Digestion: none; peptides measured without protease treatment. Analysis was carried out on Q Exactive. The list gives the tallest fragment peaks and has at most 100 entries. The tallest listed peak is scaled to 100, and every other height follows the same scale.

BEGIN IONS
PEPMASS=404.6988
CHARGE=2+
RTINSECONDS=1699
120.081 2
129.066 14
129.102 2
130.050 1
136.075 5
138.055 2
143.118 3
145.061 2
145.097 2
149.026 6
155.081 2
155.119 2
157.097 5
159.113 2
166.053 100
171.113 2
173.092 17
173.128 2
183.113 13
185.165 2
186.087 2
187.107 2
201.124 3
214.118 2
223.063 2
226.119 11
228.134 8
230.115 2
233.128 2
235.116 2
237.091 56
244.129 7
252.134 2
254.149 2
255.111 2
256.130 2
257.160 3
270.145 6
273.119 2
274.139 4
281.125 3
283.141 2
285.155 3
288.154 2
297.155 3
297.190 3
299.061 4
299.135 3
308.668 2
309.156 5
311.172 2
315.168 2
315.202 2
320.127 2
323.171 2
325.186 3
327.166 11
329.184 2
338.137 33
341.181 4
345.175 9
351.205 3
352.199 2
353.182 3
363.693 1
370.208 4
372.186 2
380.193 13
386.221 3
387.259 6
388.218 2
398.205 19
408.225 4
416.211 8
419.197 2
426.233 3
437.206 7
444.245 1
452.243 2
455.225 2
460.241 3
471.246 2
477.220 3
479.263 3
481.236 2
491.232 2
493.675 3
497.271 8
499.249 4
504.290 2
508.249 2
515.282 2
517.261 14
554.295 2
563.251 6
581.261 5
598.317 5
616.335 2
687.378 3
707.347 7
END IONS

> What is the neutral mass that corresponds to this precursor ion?
807.383 Da; that is (m/z − 1.00728) times 2.

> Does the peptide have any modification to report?
Yes, it has oxidation on M9.

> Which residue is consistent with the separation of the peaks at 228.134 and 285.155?
They sit 57.021 apart, and that matches glycine (G) (residue mass 57.021).

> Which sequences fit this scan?
1. GAVGSVTAM(ox), confident, 99%

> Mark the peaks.
| m/z | ion |
|---|---|
| 129.066 | b(2) |
| 129.102 | int. VG-CO |
| 143.118 | int. AV-CO |
| 145.061 | int. GS |
| 157.097 | int. VG |
| 159.113 | int. SV-CO |
| 166.053 | y(1) |
| 171.113 | int. AV |
| 173.092 | y(2)-CH4SO |
| 173.128 | int. VT-CO |
| 183.113 | int. VT-H2O |
| 187.107 | int. SV |
| 201.124 | int. VT |
| 226.119 | int. VGS-H2O |
| 228.134 | b(3) |
| 237.091 | y(2) |
| 244.129 | int. VGS |
| 257.160 | a(4) |
| 270.145 | int. SVT-H2O |
| 274.139 | y(3)-CH4SO |
| 285.155 | b(4) |
| 288.154 | int. SVT |
| 315.168 | int. AVGS |
| 320.127 | y(3)-H2O |
| 338.137 | y(3) |
| 345.175 | int. GSVT |
| 372.186 | b(5) |
| 419.197 | y(4)-H2O |
| 437.206 | y(4) |
| 460.241 | y(5)-CH4SO |
| 517.261 | y(6)-CH4SO |
| 554.295 | b(7)-H2O |
| 563.251 | y(6)-H2O |
| 581.261 | y(6) |

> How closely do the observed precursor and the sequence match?
m/z (calc) = 404.6971; error = +4.2 ppm.

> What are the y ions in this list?
y1, y2, y3, y4 and y6.

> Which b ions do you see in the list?
b2, b3, b4 and b5.